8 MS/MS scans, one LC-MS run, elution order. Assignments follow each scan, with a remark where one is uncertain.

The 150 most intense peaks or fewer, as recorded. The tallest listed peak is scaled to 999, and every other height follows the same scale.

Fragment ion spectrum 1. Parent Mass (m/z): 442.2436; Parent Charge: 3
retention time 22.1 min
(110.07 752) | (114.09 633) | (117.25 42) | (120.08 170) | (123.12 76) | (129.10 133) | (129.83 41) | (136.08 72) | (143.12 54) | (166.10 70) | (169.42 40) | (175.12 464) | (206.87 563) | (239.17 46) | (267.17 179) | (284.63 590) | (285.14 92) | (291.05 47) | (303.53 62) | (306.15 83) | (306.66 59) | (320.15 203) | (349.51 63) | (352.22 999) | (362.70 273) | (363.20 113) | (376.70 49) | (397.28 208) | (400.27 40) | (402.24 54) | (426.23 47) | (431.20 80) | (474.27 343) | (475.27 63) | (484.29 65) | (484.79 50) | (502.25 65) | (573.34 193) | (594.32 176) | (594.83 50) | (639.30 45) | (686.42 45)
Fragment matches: no ion series assigned
Candidates, best first: no peptide assigned

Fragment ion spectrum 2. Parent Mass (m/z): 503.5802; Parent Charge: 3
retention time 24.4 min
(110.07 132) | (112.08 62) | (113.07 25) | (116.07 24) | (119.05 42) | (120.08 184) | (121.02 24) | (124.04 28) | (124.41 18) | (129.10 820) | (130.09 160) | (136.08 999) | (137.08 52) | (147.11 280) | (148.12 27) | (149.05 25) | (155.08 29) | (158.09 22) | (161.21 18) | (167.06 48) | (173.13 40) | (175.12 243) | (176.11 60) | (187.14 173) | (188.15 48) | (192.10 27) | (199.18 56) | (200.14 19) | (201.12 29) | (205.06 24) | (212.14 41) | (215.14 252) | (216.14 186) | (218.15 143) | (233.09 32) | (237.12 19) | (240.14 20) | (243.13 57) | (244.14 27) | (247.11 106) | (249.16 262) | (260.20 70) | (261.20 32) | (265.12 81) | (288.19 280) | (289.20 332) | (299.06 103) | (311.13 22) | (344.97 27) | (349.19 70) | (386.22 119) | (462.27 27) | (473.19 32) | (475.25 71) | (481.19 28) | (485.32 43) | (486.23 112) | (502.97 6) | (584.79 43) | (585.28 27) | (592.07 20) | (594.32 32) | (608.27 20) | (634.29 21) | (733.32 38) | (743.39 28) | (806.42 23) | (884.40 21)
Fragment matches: no ion series assigned
Candidates, best first: not identified

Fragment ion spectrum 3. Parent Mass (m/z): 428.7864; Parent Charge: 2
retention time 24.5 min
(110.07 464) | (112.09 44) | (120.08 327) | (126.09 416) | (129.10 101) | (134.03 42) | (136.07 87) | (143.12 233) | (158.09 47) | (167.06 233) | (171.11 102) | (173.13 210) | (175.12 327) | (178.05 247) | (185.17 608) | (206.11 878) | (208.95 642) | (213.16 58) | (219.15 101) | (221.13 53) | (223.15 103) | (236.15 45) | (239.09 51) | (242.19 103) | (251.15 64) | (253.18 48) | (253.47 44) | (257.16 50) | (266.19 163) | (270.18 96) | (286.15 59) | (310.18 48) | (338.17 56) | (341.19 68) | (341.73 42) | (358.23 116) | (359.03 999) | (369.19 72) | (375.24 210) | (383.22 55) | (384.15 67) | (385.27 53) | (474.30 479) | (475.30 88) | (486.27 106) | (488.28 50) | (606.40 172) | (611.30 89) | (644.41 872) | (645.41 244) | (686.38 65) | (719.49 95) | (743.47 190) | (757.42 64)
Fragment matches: no ion series assigned
Candidates, best first: none found

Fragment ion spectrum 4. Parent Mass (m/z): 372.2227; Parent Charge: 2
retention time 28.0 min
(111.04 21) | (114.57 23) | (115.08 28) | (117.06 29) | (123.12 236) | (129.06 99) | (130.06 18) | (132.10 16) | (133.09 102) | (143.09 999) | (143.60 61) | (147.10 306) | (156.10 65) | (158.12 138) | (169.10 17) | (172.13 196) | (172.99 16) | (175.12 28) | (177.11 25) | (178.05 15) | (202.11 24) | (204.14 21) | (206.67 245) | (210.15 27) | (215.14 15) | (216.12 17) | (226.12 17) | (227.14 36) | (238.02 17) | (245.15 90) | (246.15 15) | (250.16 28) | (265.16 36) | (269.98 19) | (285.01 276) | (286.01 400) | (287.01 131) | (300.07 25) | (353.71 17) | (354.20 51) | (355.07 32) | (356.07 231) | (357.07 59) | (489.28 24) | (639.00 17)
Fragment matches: no ion series assigned
Candidates, best first: unassigned

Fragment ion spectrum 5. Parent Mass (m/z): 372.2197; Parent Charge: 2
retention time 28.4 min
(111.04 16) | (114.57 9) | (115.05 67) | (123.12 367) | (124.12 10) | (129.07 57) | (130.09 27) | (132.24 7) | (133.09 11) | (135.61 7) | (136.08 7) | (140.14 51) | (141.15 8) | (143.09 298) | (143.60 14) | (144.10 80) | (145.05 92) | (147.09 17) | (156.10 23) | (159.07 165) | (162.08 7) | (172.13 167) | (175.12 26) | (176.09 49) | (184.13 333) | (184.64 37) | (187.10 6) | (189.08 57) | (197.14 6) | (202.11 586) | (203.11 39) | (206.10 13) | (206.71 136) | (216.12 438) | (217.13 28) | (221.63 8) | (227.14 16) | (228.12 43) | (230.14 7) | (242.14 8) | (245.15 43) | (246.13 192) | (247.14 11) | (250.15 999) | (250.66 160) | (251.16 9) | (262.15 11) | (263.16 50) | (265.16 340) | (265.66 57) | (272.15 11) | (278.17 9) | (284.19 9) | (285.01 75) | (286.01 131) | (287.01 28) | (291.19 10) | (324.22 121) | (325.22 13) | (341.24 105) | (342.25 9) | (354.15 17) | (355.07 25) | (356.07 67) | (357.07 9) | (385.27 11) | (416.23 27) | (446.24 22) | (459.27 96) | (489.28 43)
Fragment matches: no ion series assigned
Candidates, best first: none found

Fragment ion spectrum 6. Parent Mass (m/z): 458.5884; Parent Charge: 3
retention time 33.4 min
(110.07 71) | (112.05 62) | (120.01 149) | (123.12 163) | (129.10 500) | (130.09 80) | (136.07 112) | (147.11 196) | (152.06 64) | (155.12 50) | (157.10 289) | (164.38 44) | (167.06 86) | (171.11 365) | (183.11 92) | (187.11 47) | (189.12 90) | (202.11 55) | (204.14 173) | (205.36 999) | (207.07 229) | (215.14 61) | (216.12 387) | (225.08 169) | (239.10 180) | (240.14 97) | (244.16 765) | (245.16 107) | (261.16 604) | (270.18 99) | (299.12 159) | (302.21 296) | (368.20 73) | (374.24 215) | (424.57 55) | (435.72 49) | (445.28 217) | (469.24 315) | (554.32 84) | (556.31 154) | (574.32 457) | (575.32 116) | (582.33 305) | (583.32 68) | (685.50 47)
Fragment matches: no ion series assigned
Candidates, best first: none found

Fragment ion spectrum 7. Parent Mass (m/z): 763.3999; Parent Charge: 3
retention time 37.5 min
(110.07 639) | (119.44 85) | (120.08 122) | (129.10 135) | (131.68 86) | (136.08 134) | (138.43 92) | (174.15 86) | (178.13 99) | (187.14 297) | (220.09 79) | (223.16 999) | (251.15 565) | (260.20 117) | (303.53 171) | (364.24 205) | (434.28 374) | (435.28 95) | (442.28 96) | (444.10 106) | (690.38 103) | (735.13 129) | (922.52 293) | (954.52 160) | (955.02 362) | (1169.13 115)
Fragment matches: no ion series assigned
Candidates, best first: unknown

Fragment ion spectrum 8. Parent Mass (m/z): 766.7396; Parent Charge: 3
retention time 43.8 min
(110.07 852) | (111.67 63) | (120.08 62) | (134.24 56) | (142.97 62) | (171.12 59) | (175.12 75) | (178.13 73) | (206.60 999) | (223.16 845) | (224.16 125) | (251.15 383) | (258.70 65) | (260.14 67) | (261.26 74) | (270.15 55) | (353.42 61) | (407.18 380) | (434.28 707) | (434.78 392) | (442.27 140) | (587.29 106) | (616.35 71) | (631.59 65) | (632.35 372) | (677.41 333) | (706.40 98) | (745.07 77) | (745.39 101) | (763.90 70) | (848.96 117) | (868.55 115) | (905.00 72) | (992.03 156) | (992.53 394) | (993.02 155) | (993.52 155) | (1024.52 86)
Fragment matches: no ion series assigned
Candidates, best first: unidentified

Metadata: The origin of the sample is Pyrococcus furiosus. Recorded for this sample: material: His-tag affinity eluate from cell lysate; genotype: His-tagged rpoD (RNA polymerase subunit D); treatment: pulldown bait: His-tagged RNA polymerase; time: 12 hours growth; medium: half-strength SME with yeast extract, peptone, pyruvate; setting: 95 °C, anaerobic. Digestion protease: trypsin. Note that the instrument was Q Exactive HF.